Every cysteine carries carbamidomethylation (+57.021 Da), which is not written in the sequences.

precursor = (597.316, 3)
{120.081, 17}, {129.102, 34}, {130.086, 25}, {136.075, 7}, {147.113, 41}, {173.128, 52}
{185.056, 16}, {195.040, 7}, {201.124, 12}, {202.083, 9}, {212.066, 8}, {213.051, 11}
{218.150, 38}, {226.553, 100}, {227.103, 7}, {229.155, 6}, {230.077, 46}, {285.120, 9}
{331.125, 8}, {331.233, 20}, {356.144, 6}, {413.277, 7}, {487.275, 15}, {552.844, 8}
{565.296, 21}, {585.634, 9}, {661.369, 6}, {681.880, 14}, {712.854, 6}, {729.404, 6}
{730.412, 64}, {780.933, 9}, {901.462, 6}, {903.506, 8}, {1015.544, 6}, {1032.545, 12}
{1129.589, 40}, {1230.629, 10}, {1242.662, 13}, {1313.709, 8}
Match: DNTPEEIRYLLDIAK, probability 0.99
Monoisotopic mass: 1788.9258 Da
Share of listed intensity explained: 51%
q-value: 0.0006
Taxon: Fervidobacterium changbaicum
Observed mass: 1788.926 Da
Cleavage: one end was not made by the enzyme
Fragment annotation:
730.412 → y12^2
230.077 → b2
147.113 → y1
218.150 → y2
129.102 → y1-18
130.086 → y1-17
331.233 → y3
487.275 → y12^3
681.880 → y11^2
201.124 → y2-17
213.051 → b2-17
780.933 → y13^2
202.083 → a2
552.844 → y9^2
331.125 → b3
212.066 → b2-18
227.103 → int PE
136.075 → immonium Y
356.144 → int PEE

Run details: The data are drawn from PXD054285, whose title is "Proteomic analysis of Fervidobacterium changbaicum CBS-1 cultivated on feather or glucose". The sample was sourced from Fervidobacterium changbaicum. Sample conditions: strain: CBS-1; genome: CP026721. Proteins were cut into peptides with trypsin. Spectrometer: Orbitrap Exploris 480.